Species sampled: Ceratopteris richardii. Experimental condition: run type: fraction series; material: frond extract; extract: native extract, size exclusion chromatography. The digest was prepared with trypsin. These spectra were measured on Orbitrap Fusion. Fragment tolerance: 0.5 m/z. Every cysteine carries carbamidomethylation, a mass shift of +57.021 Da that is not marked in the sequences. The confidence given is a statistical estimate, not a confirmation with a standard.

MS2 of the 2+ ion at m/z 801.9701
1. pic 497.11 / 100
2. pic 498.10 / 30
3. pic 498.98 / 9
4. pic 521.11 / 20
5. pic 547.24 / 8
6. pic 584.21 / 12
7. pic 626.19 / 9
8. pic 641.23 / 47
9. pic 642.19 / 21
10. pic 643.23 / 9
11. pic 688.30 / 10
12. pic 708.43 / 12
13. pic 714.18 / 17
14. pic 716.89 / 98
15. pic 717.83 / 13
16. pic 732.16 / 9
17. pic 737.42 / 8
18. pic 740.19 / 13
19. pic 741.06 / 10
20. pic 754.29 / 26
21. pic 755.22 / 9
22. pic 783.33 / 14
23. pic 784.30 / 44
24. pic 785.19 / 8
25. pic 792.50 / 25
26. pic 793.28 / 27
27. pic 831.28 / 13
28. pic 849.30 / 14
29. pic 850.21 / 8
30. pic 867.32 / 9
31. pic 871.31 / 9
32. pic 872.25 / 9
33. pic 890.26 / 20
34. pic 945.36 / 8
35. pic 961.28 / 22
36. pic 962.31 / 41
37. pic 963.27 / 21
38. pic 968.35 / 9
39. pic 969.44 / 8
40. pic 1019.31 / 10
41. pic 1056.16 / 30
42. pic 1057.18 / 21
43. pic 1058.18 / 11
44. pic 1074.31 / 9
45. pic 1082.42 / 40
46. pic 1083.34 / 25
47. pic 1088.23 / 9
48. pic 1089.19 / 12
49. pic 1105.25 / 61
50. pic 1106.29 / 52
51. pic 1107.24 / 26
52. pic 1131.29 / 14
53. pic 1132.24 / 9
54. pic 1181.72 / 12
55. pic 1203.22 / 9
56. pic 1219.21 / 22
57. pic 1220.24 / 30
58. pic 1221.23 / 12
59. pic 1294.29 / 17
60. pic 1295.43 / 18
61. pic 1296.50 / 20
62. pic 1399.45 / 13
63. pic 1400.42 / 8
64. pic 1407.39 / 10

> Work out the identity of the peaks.
ion	m/z
y6	584.21
y7	641.23
y8	754.29
y9	867.32
y10	968.35
y11	1082.42
y14(2+)	716.89
b5	521.11
b8	849.30
b9	962.31
b10	1019.31
b8-18	831.28
b9-17	945.36
y7 M+1	642.19
y8 M+1	755.22
b8 M+1	850.21
b9 M+1	963.27
y11 M+1	1083.34

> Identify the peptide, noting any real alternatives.
AVHNVNTIIGPALVGK
Conf.: 99%
Alternatives: none in contention